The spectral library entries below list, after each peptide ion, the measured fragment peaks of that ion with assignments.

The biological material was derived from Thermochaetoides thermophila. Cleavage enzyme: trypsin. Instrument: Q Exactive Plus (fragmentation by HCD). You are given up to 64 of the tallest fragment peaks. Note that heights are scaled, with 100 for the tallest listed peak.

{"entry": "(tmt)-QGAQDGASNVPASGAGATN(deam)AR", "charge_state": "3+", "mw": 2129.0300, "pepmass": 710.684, "peakList": [[101.071, 3, "imm(Q)"], [108.163, 2], [110.071, 3], [141.102, 8, "int PA-CO"], [169.097, 10, "int PA"], [173.056, 3, "int DG"], [173.468, 15], [175.119, 9, "y1"], [184.071, 3, "int SN-H2O"], [186.123, 3], [202.082, 6, "int SN"], [226.119, 3], [229.129, 3, "y2-NH3"], [230.170, 9, "cleaved tag"], [243.648, 2], [244.093, 3, "int QD"], [246.156, 70, "y2"], [248.180, 3], [256.129, 7, "int PAS"], [284.087, 3], [307.676, 6], [358.229, 4, "b1"], [361.183, 6, "y3"], [365.190, 10], [376.276, 3], [393.700, 23], [415.249, 5, "b2"], [429.219, 7], [463.731, 3], [472.736, 3], [473.327, 6], [486.288, 26, "b3"], [487.238, 8, "y11^2"], [520.751, 3], [579.291, 14], [587.371, 4], [590.290, 9, "y6"], [614.346, 16, "b4"], [635.321, 4], [661.329, 3, "y7"], [674.404, 4], [718.345, 6, "y8"], [729.374, 19, "b5"], [761.437, 10], [763.398, 3], [769.372, 3, "b6-NH3"], [786.395, 24, "b6"], [790.452, 3], [805.380, 16, "y9"], [829.438, 4, "a7"], [857.432, 20, "b7"], [876.414, 12, "y10"], [926.452, 12, "b8-H2O"], [931.444, 3], [944.465, 14, "b8"], [955.456, 4, "y11-H2O"], [971.571, 4], [973.471, 100, "y11"], [1030.510, 5, "a9"], [1040.493, 4, "b9-H2O"], [1058.507, 43, "b9"], [1129.586, 4, "a10"], [1130.580, 5, "a10+i"], [1157.579, 9, "b10"]]}
Estimated probability: 99%

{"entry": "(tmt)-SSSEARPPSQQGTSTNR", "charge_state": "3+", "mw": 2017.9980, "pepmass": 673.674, "peakList": [[101.071, 9, "imm(Q)"], [110.071, 14], [112.087, 12, "imm(R-NH3)"], [115.087, 8], [158.092, 8, "y1-NH3"], [173.466, 52], [174.087, 8], [175.119, 44, "y1"], [211.119, 10], [230.170, 33, "cleaved tag"], [248.180, 8], [272.135, 9, "y2-NH3"], [289.207, 8, "a1"], [317.202, 9, "b1"], [410.230, 8], [424.227, 52, "b6^2"], [464.240, 8, "b7-NH3^2"], [475.058, 8], [491.266, 11, "b3"], [573.291, 9], [577.783, 8, "y11-H2O^2"], [578.278, 10], [586.788, 32, "y11^2"], [592.315, 15, "a4"], [620.309, 57, "b4"], [629.324, 8], [635.313, 19, "y6"], [653.000, 8], [659.001, 23], [663.671, 14], [667.672, 30, "p-H2O^3"], [668.003, 46, "p-NH3^3"], [691.349, 15, "b5"], [692.343, 8], [692.856, 18, "b11^2"], [700.356, 63, "y13^2"], [708.373, 9], [721.367, 13, "b12^2"], [757.891, 11], [763.372, 11, "y7"], [771.890, 16, "b13^2"], [802.421, 9], [805.424, 13], [806.404, 13, "b14-H2O^2"], [808.393, 9, "y15^2"], [815.407, 15, "b14^2"], [830.422, 43, "b6-NH3"], [844.433, 8], [851.920, 23], [856.921, 8, "b15-H2O^2"], [865.931, 15, "b15^2"], [891.431, 11, "y8"], [895.427, 23], [901.932, 9], [914.442, 9, "b16-NH3^2"], [922.437, 11], [922.946, 35, "b16^2"], [930.945, 25], [931.445, 71], [931.948, 100], [978.461, 9, "y9"], [1075.510, 17, "y10"], [1172.568, 58, "y11"], [1933.075, 8]]}
Estimated probability: 99%

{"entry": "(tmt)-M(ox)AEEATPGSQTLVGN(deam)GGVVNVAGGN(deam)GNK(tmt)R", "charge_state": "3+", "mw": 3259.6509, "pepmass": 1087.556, "peakList": [[169.133, 7], [173.466, 61], [173.475, 8], [175.119, 12, "y1"], [230.170, 31, "cleaved tag"], [248.181, 8], [352.162, 12], [352.224, 71, "y4^2"], [370.172, 10, "int PGSQ"], [376.276, 22], [377.206, 8, "b1"], [442.737, 7], [451.744, 11], [453.210, 17], [471.220, 7, "int PGSQT"], [483.258, 7], [492.273, 11], [504.334, 14], [526.782, 15], [535.789, 10], [560.325, 20], [575.372, 10], [608.834, 9, "y10^2"], [641.327, 8], [642.332, 16, "b4-CH4SO"], [666.312, 8], [669.820, 19], [703.442, 54, "y4"], [706.334, 9, "b4"], [713.368, 16, "b5-CH4SO"], [744.411, 8], [764.925, 100, "y14^2"], [777.366, 21, "b5"], [796.405, 8], [801.434, 10], [814.417, 56, "b6-CH4SO"], [822.436, 10, "y15^2"], [850.948, 22, "y16^2"], [855.424, 7], [860.405, 8, "b6-H2O"], [878.413, 69, "b6"], [884.471, 13], [900.484, 11, "y17^2"], [902.477, 12], [910.939, 7], [921.936, 26], [922.436, 43], [932.515, 17, "y7"], [968.484, 7, "b8-CH4SO"], [986.527, 7, "y8-NH3"], [1003.552, 24, "y8"], [1011.581, 9], [1042.944, 9], [1066.226, 60, "p-CH4SO^3"], [1119.518, 7, "b9"], [1126.547, 16], [1159.621, 14], [1192.131, 17, "y23^2"], [1206.546, 14], [1216.659, 16, "y10"], [1272.699, 9], [1315.738, 12, "y11"], [1528.844, 10, "y14"], [1700.895, 7, "y16"]]}
Estimated probability: 99%

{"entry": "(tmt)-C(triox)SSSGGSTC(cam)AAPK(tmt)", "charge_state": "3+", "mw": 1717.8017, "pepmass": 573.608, "peakList": [[110.071, 3], [133.043, 11, "imm(C(cam))"], [153.066, 6], [171.077, 4], [173.470, 5], [175.119, 10], [230.170, 19, "cleaved tag"], [232.075, 3, "int C(cam)A"], [237.168, 17, "y2^2"], [259.140, 3], [273.213, 6], [301.244, 3], [303.112, 3, "int C(cam)AA"], [329.239, 5], [341.139, 3], [347.204, 17], [358.229, 5], [376.276, 21, "y1"], [381.164, 11, "b1"], [386.224, 8], [408.174, 3], [422.171, 2], [454.684, 4], [457.297, 6], [463.691, 3], [468.196, 8, "b2"], [472.327, 3], [473.329, 100, "y2"], [489.195, 6], [498.201, 6], [527.233, 4, "a3"], [537.218, 6, "b3-H2O"], [544.366, 16, "y3"], [551.956, 7], [555.228, 6, "b3"], [556.365, 4], [606.240, 8], [615.404, 10, "y4"], [624.251, 9, "b4-H2O"], [642.260, 3, "b4"], [642.855, 4], [656.360, 7], [678.374, 3], [681.272, 7, "b5-H2O"], [684.425, 3], [691.364, 3], [720.279, 3], [721.891, 4], [722.392, 4], [738.293, 3, "b6-H2O"], [756.304, 12, "b6"], [770.418, 5], [775.435, 4, "y5"], [801.459, 17], [819.422, 7], [825.326, 7, "b7-H2O"], [872.496, 4], [908.367, 2], [918.489, 3], [973.542, 2], [990.528, 6], [991.533, 8], [992.536, 13], [993.537, 14]]}
Estimated probability: 90%

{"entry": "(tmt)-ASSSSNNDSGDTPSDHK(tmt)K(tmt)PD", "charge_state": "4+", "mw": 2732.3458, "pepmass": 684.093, "peakList": [[110.071, 34, "imm(H)"], [173.464, 42], [173.474, 18], [175.119, 30], [226.118, 13], [230.170, 39, "cleaved tag"], [239.095, 15], [355.070, 14], [359.029, 32], [376.276, 13], [397.741, 19], [412.726, 23], [428.716, 13], [429.088, 32], [429.740, 30], [453.256, 17], [461.267, 24, "y8^3"], [475.271, 24, "b3"], [483.312, 18], [485.255, 32], [533.269, 62], [535.267, 13], [541.840, 52, "y5^2"], [544.294, 14, "b4-H2O"], [547.312, 32], [562.303, 45, "b4"], [599.358, 13, "y6^2"], [601.306, 75], [612.818, 17], [621.001, 16], [630.678, 15], [631.320, 35, "b5-H2O"], [641.315, 14], [642.330, 22], [642.869, 18, "y7^2"], [645.323, 14], [649.337, 45, "b5"], [652.576, 15], [656.825, 31], [657.077, 30], [662.431, 31], [678.675, 25], [691.397, 100, "y8^2"], [700.376, 14], [703.376, 34], [704.836, 26], [709.848, 14], [741.922, 39, "y9^2"], [749.092, 13], [759.373, 16], [761.383, 14], [763.379, 38, "b6"], [774.415, 22], [799.436, 17, "y10^2"], [801.424, 39], [814.383, 15], [827.945, 40, "y11^2"], [856.430, 35], [862.955, 13, "y12-NH3^2"], [871.465, 47, "y12^2"], [900.425, 13], [901.426, 16], [928.974, 15, "y13^2"], [973.509, 56]]}
Estimated probability: 99%